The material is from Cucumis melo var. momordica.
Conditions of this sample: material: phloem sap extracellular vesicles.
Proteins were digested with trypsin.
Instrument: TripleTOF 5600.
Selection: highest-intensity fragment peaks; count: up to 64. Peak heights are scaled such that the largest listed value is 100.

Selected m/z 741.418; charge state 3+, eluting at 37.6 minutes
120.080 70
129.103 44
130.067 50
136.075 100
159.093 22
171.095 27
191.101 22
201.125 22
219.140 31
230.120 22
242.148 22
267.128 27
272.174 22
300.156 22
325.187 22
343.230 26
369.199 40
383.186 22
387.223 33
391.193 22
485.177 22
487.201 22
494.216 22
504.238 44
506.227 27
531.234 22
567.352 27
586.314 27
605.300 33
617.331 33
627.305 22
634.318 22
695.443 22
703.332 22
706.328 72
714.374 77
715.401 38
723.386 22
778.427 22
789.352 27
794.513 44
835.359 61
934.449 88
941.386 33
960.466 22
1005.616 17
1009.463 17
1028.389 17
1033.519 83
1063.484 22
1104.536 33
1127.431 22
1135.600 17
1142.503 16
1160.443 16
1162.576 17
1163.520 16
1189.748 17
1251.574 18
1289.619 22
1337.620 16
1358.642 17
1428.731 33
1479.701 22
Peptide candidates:
- VKPLLSGVPNLAVVETVDDEK (confidence 90%)
Modified residues: none
Formula: C99H168N24O33
Matched intensity: 31%
Bond coverage: 8 of 20
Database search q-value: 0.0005
Taxon: Cucumis melo
Neutral mass: 2221.232 Da
Fragment annotation: 129.103 [y1-H2O], 130.067 [y2-NH3^2+], 325.187 [int. PNL], 567.352 [int. PLLSGV], 695.443 [b7], 706.328 [y6], 794.513 [b8], 835.359 [y7], 934.449 [y8], 1005.616 [b10], 1033.519 [y9], 1104.536 [y10], 1189.748 [b12], 1428.731 [y13]